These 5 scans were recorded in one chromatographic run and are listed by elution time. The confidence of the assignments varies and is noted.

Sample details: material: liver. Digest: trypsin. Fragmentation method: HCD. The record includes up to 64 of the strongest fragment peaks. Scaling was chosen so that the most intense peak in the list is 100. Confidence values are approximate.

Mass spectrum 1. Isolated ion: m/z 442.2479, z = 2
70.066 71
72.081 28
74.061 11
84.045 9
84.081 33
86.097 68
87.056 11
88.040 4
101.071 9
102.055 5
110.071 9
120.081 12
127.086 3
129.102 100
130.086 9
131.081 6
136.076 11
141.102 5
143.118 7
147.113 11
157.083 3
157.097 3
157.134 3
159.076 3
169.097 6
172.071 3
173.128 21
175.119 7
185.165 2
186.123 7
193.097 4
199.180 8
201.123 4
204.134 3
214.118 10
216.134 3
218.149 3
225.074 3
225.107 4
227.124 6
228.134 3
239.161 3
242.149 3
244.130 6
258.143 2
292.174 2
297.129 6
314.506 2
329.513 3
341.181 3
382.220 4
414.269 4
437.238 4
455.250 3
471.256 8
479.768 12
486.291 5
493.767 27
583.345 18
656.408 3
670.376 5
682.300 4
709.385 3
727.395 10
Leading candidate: [Carbamidomethyl]-VGSPPLEK, 70%; something else, 30%
Measured neutral mass: 882.481 Da
Interpreted peaks: 129.102 = a1, 70.066 = imm P, 86.097 = imm L/I, 84.081 = imm K-NH3, 72.081 = imm V, 583.345 = y5, 147.113 = y1, 214.118 = b2, 727.395 = y7, 84.045 = imm E-H2O, 130.086 = y1-NH3, 186.123 = a2, 670.376 = y6, 102.055 = imm E, 486.291 = y4, 437.238 = PPLE internal, 157.097 = b1, 709.385 = y7-H2O, 258.143 = y2-H2O, 292.174 = y5(2+)

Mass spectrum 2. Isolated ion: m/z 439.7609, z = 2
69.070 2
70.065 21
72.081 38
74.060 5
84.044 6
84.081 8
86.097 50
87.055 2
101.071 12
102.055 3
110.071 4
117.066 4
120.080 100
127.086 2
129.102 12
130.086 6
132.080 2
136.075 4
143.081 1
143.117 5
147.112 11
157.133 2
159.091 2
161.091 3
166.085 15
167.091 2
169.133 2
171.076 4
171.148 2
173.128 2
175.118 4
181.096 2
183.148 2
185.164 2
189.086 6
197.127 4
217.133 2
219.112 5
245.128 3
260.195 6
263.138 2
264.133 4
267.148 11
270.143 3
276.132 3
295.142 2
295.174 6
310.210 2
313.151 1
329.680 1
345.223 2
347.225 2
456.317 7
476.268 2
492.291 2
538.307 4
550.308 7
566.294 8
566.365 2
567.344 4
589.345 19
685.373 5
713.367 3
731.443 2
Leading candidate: FFQPVLK, 75%; something else, 25%
Measured neutral mass: 877.507 Da
Interpreted peaks: 120.080 = imm F, 86.097 = imm L/I, 72.081 = imm V, 70.065 = imm P, 129.102 = y1-H2O, 101.071 = imm Q, 267.148 = a2, 147.112 = y1, 84.081 = imm K-NH3, 456.317 = y4, 130.086 = y1-NH3, 84.044 = imm Q-NH3, 260.195 = y2, 197.127 = PV internal, 567.344 = y5-NH3, 276.132 = FQ internal, 169.133 = PV-CO internal, 731.443 = y6, 310.210 = PVL internal, 295.142 = b2

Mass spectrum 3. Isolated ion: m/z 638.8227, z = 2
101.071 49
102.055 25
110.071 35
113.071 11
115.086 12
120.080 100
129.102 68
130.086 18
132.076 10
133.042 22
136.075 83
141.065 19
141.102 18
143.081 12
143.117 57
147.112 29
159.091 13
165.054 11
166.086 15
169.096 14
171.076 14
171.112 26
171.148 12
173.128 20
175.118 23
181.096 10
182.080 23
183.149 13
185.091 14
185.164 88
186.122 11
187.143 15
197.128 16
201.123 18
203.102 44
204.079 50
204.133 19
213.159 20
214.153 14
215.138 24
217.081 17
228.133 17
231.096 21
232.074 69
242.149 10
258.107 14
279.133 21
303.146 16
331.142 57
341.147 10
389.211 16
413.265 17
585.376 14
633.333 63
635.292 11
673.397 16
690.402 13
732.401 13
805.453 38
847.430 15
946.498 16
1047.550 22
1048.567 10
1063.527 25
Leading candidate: unknown
Measured neutral mass: 1275.631 Da

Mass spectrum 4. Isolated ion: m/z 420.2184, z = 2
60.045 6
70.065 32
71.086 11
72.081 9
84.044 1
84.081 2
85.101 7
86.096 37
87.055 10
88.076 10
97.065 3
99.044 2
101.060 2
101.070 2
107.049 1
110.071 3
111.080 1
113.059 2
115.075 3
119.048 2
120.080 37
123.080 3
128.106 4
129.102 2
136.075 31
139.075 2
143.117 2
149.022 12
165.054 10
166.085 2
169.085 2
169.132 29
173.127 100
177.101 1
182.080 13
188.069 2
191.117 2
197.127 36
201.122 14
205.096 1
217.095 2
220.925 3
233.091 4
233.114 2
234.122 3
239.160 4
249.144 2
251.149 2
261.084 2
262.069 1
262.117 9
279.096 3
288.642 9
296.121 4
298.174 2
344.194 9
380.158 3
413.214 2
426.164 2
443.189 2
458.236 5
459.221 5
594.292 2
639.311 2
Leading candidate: SIPVFNY, 50%; something else, 50%
Measured neutral mass: 838.422 Da
Interpreted peaks: 173.127 = a2, 86.096 = imm L/I, 120.080 = imm F, 197.127 = PV internal, 70.065 = imm P, 136.075 = imm Y, 169.132 = PV-CO internal, 201.122 = b2, 182.080 = y1, 87.055 = imm N, 344.194 = PVF internal, 262.117 = FN internal, 72.081 = imm V, 60.045 = a1, 458.236 = PVFN internal, 296.121 = y2, 234.122 = FN-CO internal, 279.096 = y2-NH3, 426.164 = y3-NH3, 298.174 = b3, 443.189 = y3, 639.311 = y5

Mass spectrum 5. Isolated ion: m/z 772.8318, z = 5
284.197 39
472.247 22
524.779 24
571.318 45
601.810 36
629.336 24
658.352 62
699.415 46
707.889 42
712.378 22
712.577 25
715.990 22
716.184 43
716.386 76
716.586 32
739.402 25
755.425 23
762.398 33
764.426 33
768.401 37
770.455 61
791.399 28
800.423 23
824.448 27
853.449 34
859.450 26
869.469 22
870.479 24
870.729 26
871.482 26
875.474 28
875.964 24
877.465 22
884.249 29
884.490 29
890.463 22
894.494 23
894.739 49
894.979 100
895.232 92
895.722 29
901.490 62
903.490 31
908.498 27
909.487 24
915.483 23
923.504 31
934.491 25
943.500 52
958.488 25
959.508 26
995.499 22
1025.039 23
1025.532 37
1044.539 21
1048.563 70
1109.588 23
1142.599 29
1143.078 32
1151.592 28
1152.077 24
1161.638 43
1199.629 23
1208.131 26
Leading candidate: AVLPAVC[Carbamidomethyl]FNRPFLIVIYHTSAQSILFMAKVNNPK as its M+1 isotope, 85%; AVLPAVC[Carbamidomethyl]FN[Deamidated]RPFLIVIYHTSAQSILFMAKVNNPK, 5%
Chemical formula: C180H284N46O44S2
Measured neutral mass: 3859.123 Da (M+1 peak)
Interpreted peaks (top candidate): 716.386 = y31(5+) M+2, 1048.563 = y9, 901.490 = y8, 770.455 = y7, 943.500 = y17(2+), 699.415 = y6, 571.318 = y5, 1161.638 = y10, 716.184 = y31(5+) M+1, 284.197 = b3, 1025.532 = y18(2+) M+1, 716.586 = y31(5+) M+3, 824.448 = y15(2+), 934.491 = y17-H2O(2+), 524.779 = y9(2+), 629.336 = y17(3+), 1025.039 = y18(2+), 472.247 = y4, 715.990 = y31(5+)